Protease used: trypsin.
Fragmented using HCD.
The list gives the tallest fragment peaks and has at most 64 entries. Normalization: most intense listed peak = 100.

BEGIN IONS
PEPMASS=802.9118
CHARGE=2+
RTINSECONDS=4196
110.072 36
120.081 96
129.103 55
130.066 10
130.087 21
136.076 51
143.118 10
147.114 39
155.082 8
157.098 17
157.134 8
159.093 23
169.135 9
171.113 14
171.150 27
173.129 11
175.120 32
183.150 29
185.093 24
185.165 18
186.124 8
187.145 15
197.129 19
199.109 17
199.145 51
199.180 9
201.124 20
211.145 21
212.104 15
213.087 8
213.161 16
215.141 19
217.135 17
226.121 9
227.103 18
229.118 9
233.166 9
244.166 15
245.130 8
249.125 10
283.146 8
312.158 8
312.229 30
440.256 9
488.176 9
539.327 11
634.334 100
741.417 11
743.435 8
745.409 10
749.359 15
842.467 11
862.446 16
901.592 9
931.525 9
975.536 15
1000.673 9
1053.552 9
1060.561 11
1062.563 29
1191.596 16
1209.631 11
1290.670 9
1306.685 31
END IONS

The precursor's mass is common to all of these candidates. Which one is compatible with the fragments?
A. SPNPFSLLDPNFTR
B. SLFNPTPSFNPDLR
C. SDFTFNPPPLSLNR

A: SPNPFSLLDPNFTR.

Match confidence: highly likely, 90%
Peak labels:
- y1 +R, 175.120
- y5, 634.334
- y6 +D, 749.359
- y7 +L, 862.446
- y8 +L, 975.536
- y9 +S, 1062.563
- y10 +F, 1209.631
- y11 +P, 1306.685
- b2 +SP, 185.093
- a2, 157.098
- Imm-F, 120.081